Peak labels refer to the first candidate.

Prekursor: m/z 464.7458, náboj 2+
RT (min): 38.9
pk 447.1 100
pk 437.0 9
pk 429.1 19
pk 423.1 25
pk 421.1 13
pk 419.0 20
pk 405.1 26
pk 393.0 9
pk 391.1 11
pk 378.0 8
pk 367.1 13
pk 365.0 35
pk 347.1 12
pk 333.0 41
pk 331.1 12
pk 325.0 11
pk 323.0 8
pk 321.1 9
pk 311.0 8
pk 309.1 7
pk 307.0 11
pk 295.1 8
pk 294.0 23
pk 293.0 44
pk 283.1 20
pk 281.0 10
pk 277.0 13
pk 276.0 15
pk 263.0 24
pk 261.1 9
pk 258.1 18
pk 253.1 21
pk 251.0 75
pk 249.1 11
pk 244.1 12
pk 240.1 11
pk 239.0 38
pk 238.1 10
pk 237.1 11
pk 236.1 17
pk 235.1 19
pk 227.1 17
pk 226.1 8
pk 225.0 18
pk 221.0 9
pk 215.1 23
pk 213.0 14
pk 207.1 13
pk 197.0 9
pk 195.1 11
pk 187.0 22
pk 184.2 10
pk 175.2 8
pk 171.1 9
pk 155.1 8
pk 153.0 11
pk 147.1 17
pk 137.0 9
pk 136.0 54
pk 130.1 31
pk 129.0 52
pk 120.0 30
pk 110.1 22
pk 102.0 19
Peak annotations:
- imm. Y, 136.0
- y1-18, 129.0
- imm. F, 120.0
- y3, 423.1
- y1, 147.1
- b2-17, 227.1
- y2, 276.0
- b2, 244.1
Best match: KDVYFEK (prob. 99%)
Formula: C44H65N9O13; Error: +7.4 ppm; Matched intensity: 18%; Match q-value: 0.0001; Source protein: Uncharacterized protein ORF192 (ORF192, F1D1L6); Location: 121-127; Measured neutral mass: 927.477 Da; Stretches of unproven order: K1-D2, V3-Y4

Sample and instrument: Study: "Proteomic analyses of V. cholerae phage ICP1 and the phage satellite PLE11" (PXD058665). Species listed for the study: Vibrio cholerae O1 biovar El Tor str. N16961 and Vibrio phage ICP1_2006_E. Sample conditions: strain: ICP1_2006_Dha_E deltaCRISPR deltacas2-3; material: purified ICP1 virions; genotype: PLE-negative host; treatment: infection with ICP1_2006_Dha_E deltaCRISPR deltacas2-3 at MOI 2.5. Digestion: trypsin. Note that the data were acquired on Orbitrap Fusion Lumos with HCD fragmentation. Expect fragment mass errors of up to 0.5 m/z.